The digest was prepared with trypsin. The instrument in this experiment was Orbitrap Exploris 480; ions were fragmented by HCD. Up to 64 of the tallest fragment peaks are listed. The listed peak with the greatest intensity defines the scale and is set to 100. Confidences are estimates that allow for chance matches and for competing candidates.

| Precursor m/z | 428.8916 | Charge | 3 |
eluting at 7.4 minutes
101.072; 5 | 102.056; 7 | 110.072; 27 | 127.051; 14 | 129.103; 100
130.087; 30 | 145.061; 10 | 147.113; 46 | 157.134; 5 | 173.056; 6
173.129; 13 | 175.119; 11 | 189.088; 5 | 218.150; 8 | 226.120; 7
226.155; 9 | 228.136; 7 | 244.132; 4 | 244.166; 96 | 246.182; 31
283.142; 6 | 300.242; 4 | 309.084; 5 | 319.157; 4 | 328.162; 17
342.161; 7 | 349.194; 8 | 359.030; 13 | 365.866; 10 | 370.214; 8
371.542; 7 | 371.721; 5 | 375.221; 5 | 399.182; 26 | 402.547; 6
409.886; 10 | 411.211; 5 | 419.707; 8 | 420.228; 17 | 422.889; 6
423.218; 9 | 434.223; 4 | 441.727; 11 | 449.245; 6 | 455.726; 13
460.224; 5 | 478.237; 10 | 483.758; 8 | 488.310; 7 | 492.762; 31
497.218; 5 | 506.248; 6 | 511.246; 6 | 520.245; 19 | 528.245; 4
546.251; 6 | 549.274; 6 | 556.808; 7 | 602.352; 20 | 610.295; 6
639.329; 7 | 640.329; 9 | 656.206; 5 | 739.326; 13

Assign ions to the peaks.
  147.113 y1+ +K
  246.182 y2+ +V
  375.221 y3+ +E
  488.310 y4+ +L
  602.352 y5+ +N
  370.214 y6++ +H
  449.245 y8++ +GT
  492.762 y9++ +S
  556.808 y10++ +K
  371.542 y10+++
  409.886 y11+++ +D
  173.056 b2+ +GD
  546.251 b6+
  342.161 b7++ +H
  399.182 b8++ +N
  455.726 b9++ +L
  520.245 b10++ +E
  129.103 y1-H2O+
  130.087 y1-NH3+
  483.758 y9-H2O++
  283.142 b3-H2O+
  528.245 b6-H2O+
  511.246 b10-H2O++
  145.061 a2+
  422.889 precursor-H2O+++
  423.218 precursor-NH3+++
  228.136 internal NL
  244.132 internal DK
  102.056 imm E
  110.072 imm H

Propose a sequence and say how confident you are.
GDKSGTHNLEVK
Assignment confidence: 0.99